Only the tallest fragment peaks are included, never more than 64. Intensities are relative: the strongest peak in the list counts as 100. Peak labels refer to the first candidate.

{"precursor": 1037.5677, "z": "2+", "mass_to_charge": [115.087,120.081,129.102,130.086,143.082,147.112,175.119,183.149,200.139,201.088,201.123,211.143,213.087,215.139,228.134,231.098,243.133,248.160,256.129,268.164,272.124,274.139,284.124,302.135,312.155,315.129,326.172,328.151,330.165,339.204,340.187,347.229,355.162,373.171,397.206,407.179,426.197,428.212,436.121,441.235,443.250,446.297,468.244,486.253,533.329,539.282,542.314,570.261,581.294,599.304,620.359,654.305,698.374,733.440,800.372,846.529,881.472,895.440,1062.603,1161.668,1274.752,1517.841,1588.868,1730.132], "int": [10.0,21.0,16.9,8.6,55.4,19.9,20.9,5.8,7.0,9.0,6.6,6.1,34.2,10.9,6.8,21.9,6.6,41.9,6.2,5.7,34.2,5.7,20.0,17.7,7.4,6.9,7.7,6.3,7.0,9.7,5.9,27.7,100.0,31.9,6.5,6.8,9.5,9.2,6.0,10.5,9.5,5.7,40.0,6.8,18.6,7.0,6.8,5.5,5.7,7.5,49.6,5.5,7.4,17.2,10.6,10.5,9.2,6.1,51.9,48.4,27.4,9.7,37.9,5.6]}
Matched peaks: y1 at 147.112 | y2 at 248.160 | y3 at 347.229 | y4 at 446.297 | y5 at 533.329 | y6 at 620.359 | y7 at 733.440 | y8 at 846.529 | y10 at 1062.603 | y11 at 1161.668 | y12 at 1274.752 | y14 at 1517.841 | y15 at 1588.868 | b2 at 143.082 | b3 at 272.124 | b4 at 373.171 | b5 at 486.253 | b8 at 800.372 | y1-H2O at 129.102 | y1-NH3 at 130.086 | b4-H2O at 355.162 | b5-H2O at 468.244 | b6-H2O at 539.282 | b7-NH3 at 654.305 | b9-H2O at 895.440 | a2 at 115.087 | internal-AE at 201.088 | internal-VT at 201.123 | internal-ET-H2O at 213.087 | internal-TI at 215.139 | internal-ET at 231.098 | internal-EL at 243.133 | internal-SSV-H2O at 256.129 | internal-SSV at 274.139 | internal-AET-H2O at 284.124 | internal-AET at 302.135 | internal-TDL-H2O at 312.155 | internal-ANE at 315.129 | internal-TDL at 330.165 | internal-IANE at 428.212 | internal-ELVT at 443.250
Best hit: AAETIANELVTDLISSVVTK - 99%
PTMs: none | Elemental formula: C90H156N22O33 | Precursor error: +0.2 ppm | Bond coverage: 16 of 19 | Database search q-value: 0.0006 | Neutral mass: 2073.121 Da | Order taken from the database: N7-E8, T11-D12

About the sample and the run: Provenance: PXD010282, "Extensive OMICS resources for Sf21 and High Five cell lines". The study covers Spodoptera frugiperda and Trichoplusia ni. Sample conditions: strain: Sf21; material: cells; extract: tryptic peptides, high pH reversed-phase prefractionated; method: MaxQuant Andromeda peak list, HCD FTMS. Digest: trypsin. Fragments with a clear isotope pattern were recalculated as singly charged ions.